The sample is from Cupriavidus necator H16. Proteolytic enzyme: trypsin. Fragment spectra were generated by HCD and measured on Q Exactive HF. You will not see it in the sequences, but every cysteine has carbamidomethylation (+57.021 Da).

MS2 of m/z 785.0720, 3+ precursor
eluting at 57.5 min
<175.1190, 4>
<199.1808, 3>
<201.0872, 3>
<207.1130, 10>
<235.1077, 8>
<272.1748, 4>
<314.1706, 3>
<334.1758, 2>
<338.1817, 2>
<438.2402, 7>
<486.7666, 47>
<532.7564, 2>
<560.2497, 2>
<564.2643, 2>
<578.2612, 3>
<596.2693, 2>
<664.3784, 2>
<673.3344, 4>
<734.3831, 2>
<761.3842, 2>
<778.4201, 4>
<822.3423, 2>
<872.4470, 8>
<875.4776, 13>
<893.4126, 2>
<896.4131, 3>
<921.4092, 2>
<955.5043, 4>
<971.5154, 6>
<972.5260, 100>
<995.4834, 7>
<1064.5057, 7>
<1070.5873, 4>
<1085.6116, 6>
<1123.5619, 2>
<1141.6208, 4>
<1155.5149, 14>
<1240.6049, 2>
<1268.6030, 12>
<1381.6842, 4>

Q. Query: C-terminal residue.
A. R (arginine).

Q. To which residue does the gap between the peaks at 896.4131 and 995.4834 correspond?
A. The observed gap, 99.0703, agrees with the residue mass of valine (V), 99.0684.

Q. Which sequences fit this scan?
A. SFVDFKGDVCIIPPNSFALAR
Reliability: 0.99

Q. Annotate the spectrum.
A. y1 +R = 175.1190; y6 = 664.3784; y7 +N = 778.4201; y8 +P = 875.4776; y8++ = 438.2402; y9 +P = 972.5260; y9++ = 486.7666; y10 +I = 1085.6116; b2 +SF = 235.1077; b3 +V = 334.1758; b5 +DF = 596.2693; b8 +KGD = 896.4131; b9 +V = 995.4834; b10 +C = 1155.5149; b10++ = 578.2612; b11 +I = 1268.6030; b12 +I = 1381.6842; y9-NH3 = 955.5043; a2 = 207.1130; a11 = 1240.6049

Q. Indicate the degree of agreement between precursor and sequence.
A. Using the theoretical m/z of 785.0718, one obtains an error of +0.2 ppm.

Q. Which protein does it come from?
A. dCTP deaminase (dcd, Q0K7L4), residues 73 to 93.